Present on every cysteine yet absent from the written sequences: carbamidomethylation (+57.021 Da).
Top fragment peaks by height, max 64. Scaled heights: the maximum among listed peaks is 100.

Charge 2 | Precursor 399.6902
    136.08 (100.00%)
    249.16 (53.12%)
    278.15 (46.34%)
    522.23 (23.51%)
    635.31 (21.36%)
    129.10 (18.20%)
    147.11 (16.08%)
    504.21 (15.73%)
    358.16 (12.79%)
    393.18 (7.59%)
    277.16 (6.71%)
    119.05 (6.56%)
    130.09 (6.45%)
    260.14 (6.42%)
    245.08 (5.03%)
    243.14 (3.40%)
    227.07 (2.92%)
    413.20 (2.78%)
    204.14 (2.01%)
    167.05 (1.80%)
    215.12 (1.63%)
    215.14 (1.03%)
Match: YLEDMK
Confidence: 0.99
Modified residues: none
Calculated monoisotopic mass: 797.3629 Da
Share of listed intensity explained: 96%
Bond coverage: 5 of 5
Residues whose order the peaks leave open: none
Peak assignments: 147.11 [y1+] | 278.15 [y2+] | 393.18 [y3+] | 522.23 [y4+] | 635.31 [y5+] | 277.16 [b2+] | 129.10 [y1-H2O+] | 130.09 [y1-NH3+] | 260.14 [y2-H2O+] | 504.21 [y4-H2O+] | 249.16 [a2+] | 215.14 [int. LE-CO] | 227.07 [int. ED-H2O] | 243.14 [int. LE] | 245.08 [int. ED] | 358.16 [int. LED] | 136.08 [immonium Y]

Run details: Organism(s): Homo sapiens. Enzyme: trypsin. For these spectra the fragmentation method was HCD.